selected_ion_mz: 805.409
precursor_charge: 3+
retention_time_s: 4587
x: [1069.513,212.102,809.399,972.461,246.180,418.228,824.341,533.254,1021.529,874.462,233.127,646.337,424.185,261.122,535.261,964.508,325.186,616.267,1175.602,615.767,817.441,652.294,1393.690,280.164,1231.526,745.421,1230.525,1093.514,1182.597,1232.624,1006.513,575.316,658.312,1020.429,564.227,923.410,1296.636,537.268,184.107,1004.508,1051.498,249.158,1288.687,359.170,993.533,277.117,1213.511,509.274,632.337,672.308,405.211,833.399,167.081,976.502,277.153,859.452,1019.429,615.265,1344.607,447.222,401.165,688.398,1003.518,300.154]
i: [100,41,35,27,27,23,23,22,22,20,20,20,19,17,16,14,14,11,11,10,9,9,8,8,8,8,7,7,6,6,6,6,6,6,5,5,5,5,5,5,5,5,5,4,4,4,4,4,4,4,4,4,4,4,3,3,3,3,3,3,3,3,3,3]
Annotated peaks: 246.180: y2 +VK, 418.228: y4 +GD, 533.254: y5 +D, 646.337: y6 +I, 809.399: y7 +Y, 972.461: y8 +Y, 1069.513: y9 +P, 535.261: y9^2, 1182.597: y10 +L, 1296.636: y11 +N, 1393.690: y12 +P, 575.316: b4, 632.337: b5 +G, 745.421: b6 +L, 874.462: b7 +E, 1021.529: b8 +F, 1232.624: b10 +PN, 1051.498: y9-18, 1003.518: b8-18, 1004.508: b8-17, 993.533: a8, 184.107: internal-PN-28, 212.102: internal-PN, 233.127: internal-PY-28, 249.158: internal-YI-28, 261.122: internal-PY, 277.117: internal-FE, 277.153: internal-YI, 300.154: internal-ELG, 325.186: internal-PNL, 359.170: internal-FPN, 401.165: internal-IDGD, 424.185: internal-PYY, 447.222: internal-FELG, 537.268: internal-LPYY, 652.294: internal-PYYID
Assignment: K(+57.02)FELGLEFPNLPYYIDGDVK
Estimated confidence: 0.40
Other possibilities: (+57.02)-KFELGLEFPNLPYYIDGDVK - 0.25; something unlisted - 0.35
Observed mass: 2413.205 Da

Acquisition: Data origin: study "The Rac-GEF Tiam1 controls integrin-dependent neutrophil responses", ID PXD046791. Species sampled: Mus musculus. Recorded for this sample: material: neutrophils; treatment: fMLP; bait GST-Rac1-G15A; extract: GST-Rac1-G15A pull-down, high-pH reversed-phase fractions. Digestion: trypsin. Fragmentation by HCD; spectra measured on Orbitrap Fusion Lumos.